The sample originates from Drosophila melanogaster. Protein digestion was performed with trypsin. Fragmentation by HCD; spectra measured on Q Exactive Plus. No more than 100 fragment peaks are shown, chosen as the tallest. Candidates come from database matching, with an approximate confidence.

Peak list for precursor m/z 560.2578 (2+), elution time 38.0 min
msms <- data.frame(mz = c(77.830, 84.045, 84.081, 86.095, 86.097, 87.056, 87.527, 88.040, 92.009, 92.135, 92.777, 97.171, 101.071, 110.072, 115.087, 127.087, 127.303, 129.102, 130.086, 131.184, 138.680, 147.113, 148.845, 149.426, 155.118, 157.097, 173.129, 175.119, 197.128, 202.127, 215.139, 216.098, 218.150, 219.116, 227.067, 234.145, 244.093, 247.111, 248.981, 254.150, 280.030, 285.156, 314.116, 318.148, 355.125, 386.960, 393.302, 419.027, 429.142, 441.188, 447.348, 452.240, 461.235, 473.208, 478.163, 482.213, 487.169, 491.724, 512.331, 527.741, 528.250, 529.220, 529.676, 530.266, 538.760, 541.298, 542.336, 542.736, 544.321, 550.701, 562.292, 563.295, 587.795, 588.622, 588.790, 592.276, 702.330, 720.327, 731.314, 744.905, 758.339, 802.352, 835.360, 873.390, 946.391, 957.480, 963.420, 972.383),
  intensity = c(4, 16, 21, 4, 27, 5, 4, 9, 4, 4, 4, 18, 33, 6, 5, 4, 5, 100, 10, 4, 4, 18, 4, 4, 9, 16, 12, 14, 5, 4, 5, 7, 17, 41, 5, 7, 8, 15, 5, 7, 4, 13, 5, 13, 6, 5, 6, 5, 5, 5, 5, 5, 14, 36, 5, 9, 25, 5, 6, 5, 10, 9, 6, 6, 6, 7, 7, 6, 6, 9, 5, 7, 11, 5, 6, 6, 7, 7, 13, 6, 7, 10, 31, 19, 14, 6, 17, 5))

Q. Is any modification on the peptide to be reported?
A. No reportable modification.

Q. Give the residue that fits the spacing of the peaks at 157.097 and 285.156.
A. The match is glutamine (Q): gap 128.059, residue mass 128.059.

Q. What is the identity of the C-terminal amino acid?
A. Lysine, i.e. K.

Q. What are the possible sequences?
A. GVQDQMNEAK - confident, 99%

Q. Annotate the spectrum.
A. 147.113 -> y1 | 218.150 -> y2 | 461.235 -> y4 | 592.276 -> y5 | 835.360 -> y7 | 963.420 -> y8 | 482.213 -> y8 2+ | 157.097 -> b2 | 285.156 -> b3 | 130.086 -> y1-NH3 | 702.330 -> y6-H2O | 946.391 -> y8-NH3 | 473.208 -> y8-H2O 2+ | 129.102 -> a2 | 84.045 -> E-H2O immonium | 84.081 -> K-NH3 immonium | 87.056 -> N immonium | 88.040 -> D immonium | 101.071 -> Q immonium